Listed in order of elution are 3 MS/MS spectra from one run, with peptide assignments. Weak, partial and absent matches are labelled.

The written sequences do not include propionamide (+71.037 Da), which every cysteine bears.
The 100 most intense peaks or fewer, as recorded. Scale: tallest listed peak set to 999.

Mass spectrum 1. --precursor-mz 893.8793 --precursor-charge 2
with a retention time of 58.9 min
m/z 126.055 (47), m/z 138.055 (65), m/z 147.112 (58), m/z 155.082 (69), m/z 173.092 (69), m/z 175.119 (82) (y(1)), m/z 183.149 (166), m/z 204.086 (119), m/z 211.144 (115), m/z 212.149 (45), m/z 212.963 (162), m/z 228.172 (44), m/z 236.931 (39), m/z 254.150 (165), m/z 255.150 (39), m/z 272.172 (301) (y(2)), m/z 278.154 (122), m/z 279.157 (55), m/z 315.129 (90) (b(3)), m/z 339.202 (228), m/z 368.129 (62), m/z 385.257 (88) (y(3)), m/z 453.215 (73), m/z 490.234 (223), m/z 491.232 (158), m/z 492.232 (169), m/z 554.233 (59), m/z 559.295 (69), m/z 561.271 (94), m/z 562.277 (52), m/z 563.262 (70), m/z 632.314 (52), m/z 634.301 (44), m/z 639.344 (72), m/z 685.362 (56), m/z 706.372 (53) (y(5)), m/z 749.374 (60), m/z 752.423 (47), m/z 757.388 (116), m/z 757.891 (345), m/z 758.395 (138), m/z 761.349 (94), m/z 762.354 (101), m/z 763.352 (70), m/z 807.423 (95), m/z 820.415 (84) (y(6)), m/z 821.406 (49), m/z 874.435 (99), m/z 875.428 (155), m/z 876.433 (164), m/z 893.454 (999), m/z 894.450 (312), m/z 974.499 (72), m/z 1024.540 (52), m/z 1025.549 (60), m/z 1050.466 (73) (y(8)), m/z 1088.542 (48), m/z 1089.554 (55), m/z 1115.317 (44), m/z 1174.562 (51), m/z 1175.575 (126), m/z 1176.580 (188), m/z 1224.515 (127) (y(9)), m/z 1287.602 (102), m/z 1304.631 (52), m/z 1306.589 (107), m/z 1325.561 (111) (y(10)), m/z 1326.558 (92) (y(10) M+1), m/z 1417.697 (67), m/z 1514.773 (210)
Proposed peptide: ADQFTCDN(deam)NFCIPR
ID confidence: 80%
Could also be: ADQFTCDNN(deam)FCIPR (prob. 20%)
These differ only in where the modification sits.

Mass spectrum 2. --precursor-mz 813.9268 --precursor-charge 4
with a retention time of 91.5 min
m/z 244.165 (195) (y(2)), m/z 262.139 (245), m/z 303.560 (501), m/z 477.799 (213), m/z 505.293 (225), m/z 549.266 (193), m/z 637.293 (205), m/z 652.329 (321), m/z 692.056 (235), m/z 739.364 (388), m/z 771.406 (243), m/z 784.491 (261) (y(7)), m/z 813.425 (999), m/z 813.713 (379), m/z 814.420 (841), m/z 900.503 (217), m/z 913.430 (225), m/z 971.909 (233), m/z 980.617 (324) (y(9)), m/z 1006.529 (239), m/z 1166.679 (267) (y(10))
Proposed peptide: IFAFDHDLFSFADLIFGEWPVVLITNPK at M+1
ID confidence: 60%

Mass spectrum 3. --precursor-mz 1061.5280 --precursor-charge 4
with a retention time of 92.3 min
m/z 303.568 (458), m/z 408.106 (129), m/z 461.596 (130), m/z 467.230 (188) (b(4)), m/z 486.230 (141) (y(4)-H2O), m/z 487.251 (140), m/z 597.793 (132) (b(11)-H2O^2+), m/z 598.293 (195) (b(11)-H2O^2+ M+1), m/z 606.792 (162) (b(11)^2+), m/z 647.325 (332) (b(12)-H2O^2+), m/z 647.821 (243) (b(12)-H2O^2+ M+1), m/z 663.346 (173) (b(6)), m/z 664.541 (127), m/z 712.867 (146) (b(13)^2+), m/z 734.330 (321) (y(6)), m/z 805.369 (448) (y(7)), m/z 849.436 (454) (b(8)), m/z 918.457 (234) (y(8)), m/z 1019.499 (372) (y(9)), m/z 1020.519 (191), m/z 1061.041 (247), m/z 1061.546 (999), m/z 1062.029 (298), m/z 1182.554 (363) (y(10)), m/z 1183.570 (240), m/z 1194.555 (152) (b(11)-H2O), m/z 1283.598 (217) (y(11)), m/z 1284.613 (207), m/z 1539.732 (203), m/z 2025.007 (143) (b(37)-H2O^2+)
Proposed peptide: HTDLPVSVFESVIDIINGEATM(ox)LFAELTYTLATEEAER at M+2
ID confidence: 65%
Could also be: HTDLPVSVFESVIDIIN(deam)GEATM(ox)LFAELTYTLATEEAER at M+1 (prob. 25%)
A deamidated peptide is hard to tell from a heavier isotope of the unmodified one.

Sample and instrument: Organism of origin: Bos taurus. The sample: strain: German Holstein; material: kidney cortex and medulla; medium: total mixed ration, 15% crude protein. The protease here was trypsin. The data come from Q Exactive HF.